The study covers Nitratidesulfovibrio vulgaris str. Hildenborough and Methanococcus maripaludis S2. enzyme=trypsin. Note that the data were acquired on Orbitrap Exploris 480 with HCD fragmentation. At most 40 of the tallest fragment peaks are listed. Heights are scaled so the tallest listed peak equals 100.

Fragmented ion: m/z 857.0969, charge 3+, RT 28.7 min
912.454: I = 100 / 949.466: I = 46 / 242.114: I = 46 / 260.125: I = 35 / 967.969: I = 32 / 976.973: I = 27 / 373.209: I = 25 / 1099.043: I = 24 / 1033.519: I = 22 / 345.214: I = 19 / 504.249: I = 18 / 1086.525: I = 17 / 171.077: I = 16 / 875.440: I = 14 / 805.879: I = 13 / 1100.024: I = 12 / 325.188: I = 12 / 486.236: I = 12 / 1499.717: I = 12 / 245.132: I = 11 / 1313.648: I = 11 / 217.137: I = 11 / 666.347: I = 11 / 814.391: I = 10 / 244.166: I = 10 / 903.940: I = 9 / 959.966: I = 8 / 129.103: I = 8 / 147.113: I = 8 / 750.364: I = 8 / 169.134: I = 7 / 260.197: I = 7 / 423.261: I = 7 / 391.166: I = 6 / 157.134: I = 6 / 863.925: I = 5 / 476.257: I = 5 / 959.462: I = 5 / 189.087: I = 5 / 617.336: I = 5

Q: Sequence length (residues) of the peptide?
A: Peptide length = 24 residues.

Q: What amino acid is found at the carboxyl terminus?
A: Lysine, i.e. K.

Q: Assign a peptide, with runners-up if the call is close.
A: TSAIMIEPVQGEGGIHPADNEYLK [very high, 99%]

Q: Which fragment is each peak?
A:
m/z 912.454: y17^2
m/z 949.466: y8
m/z 242.114: b3-H2O
m/z 260.125: b3
m/z 967.969: y18-H2O^2
m/z 976.973: y18^2
m/z 373.209: b4
m/z 1099.043: y20^2
m/z 1033.519: y19^2
m/z 345.214: a4
m/z 504.249: b5
m/z 1086.525: y9
m/z 171.077: b2-H2O
m/z 805.879: y15-NH3^2
m/z 325.188: internal-PVQ
m/z 486.236: b5-H2O
m/z 1499.717: y14
m/z 245.132: internal-IM
m/z 1313.648: b13
m/z 217.137: internal-IM-CO
m/z 666.347: y5
m/z 814.391: y15^2
m/z 903.940: y17-NH3^2
m/z 129.103: y1-H2O
m/z 147.113: y1
m/z 750.364: y14^2
m/z 260.197: y2
m/z 423.261: y3
m/z 863.925: y16^2
m/z 476.257: a5
m/z 189.087: b2
m/z 617.336: b6